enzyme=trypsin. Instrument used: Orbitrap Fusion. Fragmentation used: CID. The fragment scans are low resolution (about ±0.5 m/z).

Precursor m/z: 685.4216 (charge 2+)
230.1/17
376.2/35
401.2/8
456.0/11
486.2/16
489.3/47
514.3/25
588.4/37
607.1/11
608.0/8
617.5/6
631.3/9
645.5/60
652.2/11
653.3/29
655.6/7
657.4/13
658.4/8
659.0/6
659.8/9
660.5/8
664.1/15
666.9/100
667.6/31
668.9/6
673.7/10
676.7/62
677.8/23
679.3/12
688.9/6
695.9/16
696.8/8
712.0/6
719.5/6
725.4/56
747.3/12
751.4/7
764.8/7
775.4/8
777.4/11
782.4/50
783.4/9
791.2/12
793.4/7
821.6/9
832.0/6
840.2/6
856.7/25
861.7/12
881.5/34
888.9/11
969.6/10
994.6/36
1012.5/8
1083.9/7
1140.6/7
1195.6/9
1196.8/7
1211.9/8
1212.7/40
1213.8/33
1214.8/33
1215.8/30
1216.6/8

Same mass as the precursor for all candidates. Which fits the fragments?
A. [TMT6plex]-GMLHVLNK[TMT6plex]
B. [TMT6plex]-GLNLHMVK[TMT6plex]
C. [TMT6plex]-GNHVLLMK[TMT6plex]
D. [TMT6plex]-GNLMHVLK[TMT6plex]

D; [TMT6plex]-GNLMHVLK[TMT6plex].

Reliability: 0.99
Labelled peaks:
mz,ion
376.2,y1
401.2,b2
486.2,a3
489.3,y2
514.3,b3
588.4,y3
645.5,b4
676.7,precursor-H2O++
725.4,y4
782.4,b5
783.4,b5 M+1
881.5,b6
969.6,y6
994.6,b7